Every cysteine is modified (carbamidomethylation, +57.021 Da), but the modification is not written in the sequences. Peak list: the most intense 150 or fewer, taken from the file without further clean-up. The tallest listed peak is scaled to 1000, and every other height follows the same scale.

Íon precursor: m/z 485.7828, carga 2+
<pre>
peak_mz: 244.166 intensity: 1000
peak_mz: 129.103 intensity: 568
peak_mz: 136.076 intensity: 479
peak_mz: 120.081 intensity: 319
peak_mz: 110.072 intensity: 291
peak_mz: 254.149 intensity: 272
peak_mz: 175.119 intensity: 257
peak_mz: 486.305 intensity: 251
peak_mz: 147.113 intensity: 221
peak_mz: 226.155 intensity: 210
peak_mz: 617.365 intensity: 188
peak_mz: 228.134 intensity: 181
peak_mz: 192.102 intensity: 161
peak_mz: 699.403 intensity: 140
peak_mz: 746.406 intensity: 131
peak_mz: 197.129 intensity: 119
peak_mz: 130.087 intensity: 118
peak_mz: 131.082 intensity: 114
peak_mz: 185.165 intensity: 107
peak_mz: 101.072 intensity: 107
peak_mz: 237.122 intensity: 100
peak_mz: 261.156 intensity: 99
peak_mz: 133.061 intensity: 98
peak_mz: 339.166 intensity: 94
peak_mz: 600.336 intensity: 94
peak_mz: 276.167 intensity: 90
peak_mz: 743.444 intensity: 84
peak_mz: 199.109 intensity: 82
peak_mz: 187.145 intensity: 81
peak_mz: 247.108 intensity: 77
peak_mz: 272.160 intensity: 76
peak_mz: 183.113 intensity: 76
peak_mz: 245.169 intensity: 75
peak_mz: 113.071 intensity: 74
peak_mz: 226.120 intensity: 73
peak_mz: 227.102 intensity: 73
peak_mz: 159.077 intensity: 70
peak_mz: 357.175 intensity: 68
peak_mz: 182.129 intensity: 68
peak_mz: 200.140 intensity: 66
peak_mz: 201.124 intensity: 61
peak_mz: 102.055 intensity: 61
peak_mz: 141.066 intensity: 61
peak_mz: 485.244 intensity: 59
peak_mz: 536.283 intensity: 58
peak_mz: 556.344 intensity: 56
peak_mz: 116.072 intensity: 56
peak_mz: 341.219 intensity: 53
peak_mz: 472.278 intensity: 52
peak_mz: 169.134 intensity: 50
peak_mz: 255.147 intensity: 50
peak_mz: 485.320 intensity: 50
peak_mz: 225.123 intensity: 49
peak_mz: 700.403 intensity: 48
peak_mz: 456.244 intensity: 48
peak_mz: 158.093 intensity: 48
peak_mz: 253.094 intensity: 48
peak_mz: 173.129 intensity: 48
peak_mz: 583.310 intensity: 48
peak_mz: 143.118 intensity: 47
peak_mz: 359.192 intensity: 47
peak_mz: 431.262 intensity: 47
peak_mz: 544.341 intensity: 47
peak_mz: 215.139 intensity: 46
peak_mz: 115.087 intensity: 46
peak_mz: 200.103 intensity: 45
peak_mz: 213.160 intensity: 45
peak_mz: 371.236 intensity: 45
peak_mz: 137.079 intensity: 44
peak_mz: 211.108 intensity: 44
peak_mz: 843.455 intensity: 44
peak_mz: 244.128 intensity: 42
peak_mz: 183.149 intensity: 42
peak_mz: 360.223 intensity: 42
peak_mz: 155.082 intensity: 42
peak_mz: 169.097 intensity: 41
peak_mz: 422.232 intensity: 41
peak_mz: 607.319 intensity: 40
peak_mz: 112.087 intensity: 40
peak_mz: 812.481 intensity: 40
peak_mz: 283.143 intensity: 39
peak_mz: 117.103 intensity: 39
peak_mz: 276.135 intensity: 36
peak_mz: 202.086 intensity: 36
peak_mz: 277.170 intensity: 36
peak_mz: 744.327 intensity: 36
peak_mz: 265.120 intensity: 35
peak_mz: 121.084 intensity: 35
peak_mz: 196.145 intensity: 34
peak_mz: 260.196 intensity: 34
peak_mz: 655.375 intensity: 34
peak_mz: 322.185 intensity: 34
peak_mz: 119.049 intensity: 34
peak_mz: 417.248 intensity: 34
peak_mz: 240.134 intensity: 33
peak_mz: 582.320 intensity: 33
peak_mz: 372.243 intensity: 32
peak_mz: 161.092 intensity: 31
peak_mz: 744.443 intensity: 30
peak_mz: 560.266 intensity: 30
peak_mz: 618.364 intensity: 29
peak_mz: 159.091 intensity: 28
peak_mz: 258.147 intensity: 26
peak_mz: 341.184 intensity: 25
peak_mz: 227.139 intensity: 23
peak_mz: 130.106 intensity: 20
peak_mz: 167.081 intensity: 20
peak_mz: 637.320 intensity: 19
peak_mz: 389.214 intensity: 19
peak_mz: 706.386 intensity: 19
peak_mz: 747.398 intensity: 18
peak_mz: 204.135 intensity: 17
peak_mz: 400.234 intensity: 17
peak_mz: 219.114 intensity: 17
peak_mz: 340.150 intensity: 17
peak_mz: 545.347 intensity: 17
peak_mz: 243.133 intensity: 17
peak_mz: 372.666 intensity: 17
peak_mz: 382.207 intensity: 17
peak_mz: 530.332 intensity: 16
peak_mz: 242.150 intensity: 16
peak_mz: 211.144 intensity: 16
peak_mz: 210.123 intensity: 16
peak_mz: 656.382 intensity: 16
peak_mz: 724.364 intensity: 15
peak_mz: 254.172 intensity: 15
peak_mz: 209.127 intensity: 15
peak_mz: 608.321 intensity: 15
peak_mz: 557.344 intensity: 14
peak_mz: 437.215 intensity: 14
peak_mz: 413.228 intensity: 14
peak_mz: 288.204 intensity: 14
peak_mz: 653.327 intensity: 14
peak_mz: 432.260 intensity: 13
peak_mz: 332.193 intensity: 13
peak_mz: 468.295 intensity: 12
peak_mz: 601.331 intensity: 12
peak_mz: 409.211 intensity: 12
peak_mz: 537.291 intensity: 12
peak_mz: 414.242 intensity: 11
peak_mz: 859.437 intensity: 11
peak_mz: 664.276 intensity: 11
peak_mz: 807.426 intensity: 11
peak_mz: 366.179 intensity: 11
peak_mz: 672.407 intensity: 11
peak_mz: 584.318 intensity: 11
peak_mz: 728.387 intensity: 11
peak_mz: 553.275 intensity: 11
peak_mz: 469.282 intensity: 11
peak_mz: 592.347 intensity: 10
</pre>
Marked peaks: 101.072 Q immonium, 129.103 y(1)-H2O+, 130.087 y(1)-NH3+, 130.106 y(1)-H2O+ iso1, 131.082 a(2)+, 141.066 b(2)-H2O+, 147.113 y(1)+, 159.077 b(2)+, 226.155 y(2)-H2O+, 227.139 y(2)-NH3+, 244.166 y(2)+, 245.169 y(2)+ iso1, 254.149 b(3)-H2O+, 272.160 b(3)+, 341.184 y(3)-H2O+, 341.219 internal-IVQ, 357.175 internal-QID, 359.192 y(3)+, 456.244 internal-VQID, 472.278 y(4)+, 582.320 y(5)-H2O+, 583.310 y(5)-NH3+, 584.318 y(5)-NH3+ iso1, 600.336 y(5)+, 699.403 y(6)+, 700.403 y(6)+ iso1, 807.426 b(8)-NH3+, 812.481 y(7)+
Best hit: GTIVQIDPK
Estimated confidence: confident
PTMs: none
Formula: C43H75N11O14
Calculated monoisotopic mass: 969.5495 Da
Intensity explained: 36%
Backbone bonds with an ion: 7 of 8
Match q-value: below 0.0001
Source protein: Eukaryotic translation initiation factor 3 subunit J (hcr-1, Q7S931)
Position in protein: 140-148
Organism: Neurospora crassa
Measured neutral mass: 969.551 Da
Order taken from the database: G1-T2

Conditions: Organism(s): Neurospora crassa. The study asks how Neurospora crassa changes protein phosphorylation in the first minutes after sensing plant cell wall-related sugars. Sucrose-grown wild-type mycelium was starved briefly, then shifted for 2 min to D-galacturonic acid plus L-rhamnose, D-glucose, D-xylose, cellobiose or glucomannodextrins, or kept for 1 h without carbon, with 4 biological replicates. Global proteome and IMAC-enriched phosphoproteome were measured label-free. Proteolysis: trypsin. Mass spectrometer: Q Exactive.